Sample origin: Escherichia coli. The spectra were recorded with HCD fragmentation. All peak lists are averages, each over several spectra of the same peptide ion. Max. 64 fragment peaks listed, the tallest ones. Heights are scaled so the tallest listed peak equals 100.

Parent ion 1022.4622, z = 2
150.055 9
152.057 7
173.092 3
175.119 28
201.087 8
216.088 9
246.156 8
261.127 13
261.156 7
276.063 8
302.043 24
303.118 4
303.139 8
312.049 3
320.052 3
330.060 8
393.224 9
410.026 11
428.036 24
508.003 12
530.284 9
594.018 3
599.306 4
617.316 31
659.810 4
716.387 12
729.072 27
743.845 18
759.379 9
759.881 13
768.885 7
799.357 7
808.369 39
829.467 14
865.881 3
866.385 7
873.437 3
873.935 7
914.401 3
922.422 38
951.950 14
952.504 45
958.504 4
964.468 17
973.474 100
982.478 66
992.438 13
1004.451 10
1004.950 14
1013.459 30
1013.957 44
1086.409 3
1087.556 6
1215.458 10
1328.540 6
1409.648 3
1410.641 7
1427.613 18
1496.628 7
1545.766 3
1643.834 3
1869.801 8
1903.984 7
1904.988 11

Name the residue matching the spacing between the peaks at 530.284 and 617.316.
Difference 87.032, in line with serine (S) (residue mass 87.032).

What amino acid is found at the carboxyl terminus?
That is arginine (R).

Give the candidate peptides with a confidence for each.
AELDEY[+79.9663]REELVSHFAR
Match confidence: very high

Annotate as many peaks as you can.
175.12: y1, 246.16: y2, 393.22: y3, 530.28: y4, 617.32: y5, 716.39: y6, 829.47: y7, 958.50: y8, 1087.56: y9, 743.85: y11^2, 808.37: y12^2, 865.88: y13^2, 922.42: y14^2, 201.09: b2, 1086.41: b8, 1215.46: b9, 1328.54: b10, 1427.61: b11, 1869.80: b15, 599.31: y5-H2O, 799.36: y12-H2O^2, 1496.63: b12-H2O, 173.09: a2, 973.47: parent-H3PO4^2, 1013.46: parent-H2O^2, 1013.96: parent-NH3^2

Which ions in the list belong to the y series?
y1, y2, y3, y4, y5, y6, y7, y8, y9, y11, y12, y13 and y14.

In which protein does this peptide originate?
Z-ring associated protein G (zapG, P0ADW3), residues 43 to 58.

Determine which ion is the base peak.
The peak at m/z 973.474 is the ion parent-H3PO4^2, which here means the whole peptide after loss of phosphoric acid.